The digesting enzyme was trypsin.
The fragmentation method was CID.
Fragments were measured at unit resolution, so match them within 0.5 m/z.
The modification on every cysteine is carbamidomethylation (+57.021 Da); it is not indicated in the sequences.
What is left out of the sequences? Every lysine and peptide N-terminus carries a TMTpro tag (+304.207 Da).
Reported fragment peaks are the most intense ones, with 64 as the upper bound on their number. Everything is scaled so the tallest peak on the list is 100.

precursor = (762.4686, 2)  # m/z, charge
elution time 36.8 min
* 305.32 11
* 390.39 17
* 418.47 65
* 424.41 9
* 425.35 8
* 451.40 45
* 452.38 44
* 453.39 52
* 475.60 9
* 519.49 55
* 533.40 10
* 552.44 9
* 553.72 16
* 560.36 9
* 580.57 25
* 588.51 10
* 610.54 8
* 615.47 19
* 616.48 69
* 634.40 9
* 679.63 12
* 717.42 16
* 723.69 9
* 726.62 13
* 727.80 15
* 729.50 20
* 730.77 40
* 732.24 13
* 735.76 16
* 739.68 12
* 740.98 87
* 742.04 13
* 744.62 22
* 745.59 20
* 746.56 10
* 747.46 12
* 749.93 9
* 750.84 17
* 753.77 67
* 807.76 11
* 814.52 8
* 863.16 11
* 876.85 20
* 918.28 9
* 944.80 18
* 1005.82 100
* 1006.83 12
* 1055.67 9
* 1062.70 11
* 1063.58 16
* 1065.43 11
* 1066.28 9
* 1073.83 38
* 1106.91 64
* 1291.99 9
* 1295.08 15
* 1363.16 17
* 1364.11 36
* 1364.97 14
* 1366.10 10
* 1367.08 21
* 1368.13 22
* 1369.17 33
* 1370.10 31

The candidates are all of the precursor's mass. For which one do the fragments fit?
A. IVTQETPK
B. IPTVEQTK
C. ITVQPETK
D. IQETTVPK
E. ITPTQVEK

Answer: E
Ion types: b and y; matched: 7 for A, 7 for B, 10 for C, 6 for D and 13 for E.

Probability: 0.99
Fragment matches: 1005.82 y6, 616.48 b3, 753.77 prec-H2O 2+, 418.47 b1, 1106.91 y7, 519.49 b2, 451.40 y1, 1073.83 b7, 580.57 y2, 944.80 b6, 390.39 a1, 679.63 y3, 1006.83 y6 13C, 807.76 y4, 588.51 a3